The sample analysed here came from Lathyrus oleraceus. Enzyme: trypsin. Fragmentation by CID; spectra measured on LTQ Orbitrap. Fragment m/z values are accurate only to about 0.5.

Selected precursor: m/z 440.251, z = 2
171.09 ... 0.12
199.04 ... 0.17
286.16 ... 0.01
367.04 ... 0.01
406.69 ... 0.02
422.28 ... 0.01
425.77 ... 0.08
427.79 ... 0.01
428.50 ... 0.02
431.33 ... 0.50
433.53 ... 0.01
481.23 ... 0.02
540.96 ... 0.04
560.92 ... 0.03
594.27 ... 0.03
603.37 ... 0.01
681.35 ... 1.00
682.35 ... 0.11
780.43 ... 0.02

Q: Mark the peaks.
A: {"y5": 594.27, "y6": 681.35, "b2": 199.04, "b3": 286.16, "a2": 171.09, "parent-H2O^2+": 431.33, "y6 M+1": 682.35}

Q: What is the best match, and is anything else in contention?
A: VVSINGYK
Chance of being right: 99%
Runners-up: none close

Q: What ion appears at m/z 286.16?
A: The ion observed at m/z 286.16 is b3. It represents the first 3 residues (VVS), charge 1+.

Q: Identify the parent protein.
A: Uncharacterized protein (KIW84_042585, A0A9D4XBA4, Pisum sativum), residues 226 to 233; number of other genes with the same peptide: 2.